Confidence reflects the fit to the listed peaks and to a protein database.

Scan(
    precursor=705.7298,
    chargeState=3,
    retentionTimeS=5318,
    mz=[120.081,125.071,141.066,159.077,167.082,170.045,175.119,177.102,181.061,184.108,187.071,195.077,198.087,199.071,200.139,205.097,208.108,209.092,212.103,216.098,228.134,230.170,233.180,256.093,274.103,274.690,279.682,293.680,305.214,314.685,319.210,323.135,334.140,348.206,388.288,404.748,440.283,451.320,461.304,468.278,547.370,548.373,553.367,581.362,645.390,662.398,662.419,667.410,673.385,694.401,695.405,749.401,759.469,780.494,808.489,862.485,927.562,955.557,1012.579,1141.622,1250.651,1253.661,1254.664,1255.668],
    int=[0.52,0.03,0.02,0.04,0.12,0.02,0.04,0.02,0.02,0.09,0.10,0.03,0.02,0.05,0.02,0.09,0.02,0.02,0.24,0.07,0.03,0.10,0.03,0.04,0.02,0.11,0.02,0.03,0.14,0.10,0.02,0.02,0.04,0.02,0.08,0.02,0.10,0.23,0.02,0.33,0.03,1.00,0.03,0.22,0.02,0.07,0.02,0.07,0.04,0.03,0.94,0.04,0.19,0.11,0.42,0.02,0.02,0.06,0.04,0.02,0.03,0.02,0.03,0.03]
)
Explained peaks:
120.081 imm. F
159.077 int GE-28
177.102 int FG-28
184.108 int PN-28
187.071 int GE
198.087 int SQ-18
200.139 int LN-28
205.097 int FG
212.103 int PN
216.098 int SQ
228.134 int LN
256.093 int GES-18
274.103 int GES
274.690 y2(2+)
305.214 whole tag
334.140 int FGE
440.283 a1
451.320 y1
468.278 b1
548.373 y2
553.367 a2
581.362 b2
645.390 y3-17
662.419 y3
667.410 a3
695.405 b3
759.469 y4
780.494 a4
808.489 b4
927.562 a5
955.557 b5
1012.579 b6
1141.622 b7
Proposed sequence: (tmtpro)-YLNIFGESQPNPK(tmtpro)
Confidence: 0.99
Modified residues: a TMTpro tag on the N-terminus and a TMTpro tag on K13
Elemental formula: C85[13C]14H153N19[15N]4O27
Error: +0.9 ppm
Matched intensity: 82%
Backbone bonds with an ion: 11 of 12
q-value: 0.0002
From protein: Electrogenic aspartate/glutamate antiporter SLC25A13, mitochondrial (Slc25a13, F1LZW6)
Position in protein: 44-56
Organism: Rattus norvegicus
Measured neutral mass: 2114.168 Da

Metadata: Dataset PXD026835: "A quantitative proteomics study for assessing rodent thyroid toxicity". Species of origin: Rattus norvegicus. Tissue lysed in RIPA buffer with inhibitors; SP3 digestion with trypsin; TMTpro 16-plex labelling; two fractions; nano-LC (UltiMate 3000, NanoMate ESI) on Q Exactive HF, top-15 data-dependent acquisition. Sample details: strain: Wistar (RjHan:WI), male; material: liver; fraction: 1. Enzyme: trypsin. The instrument in this experiment was Q Exactive HF; ions were fragmented by HCD.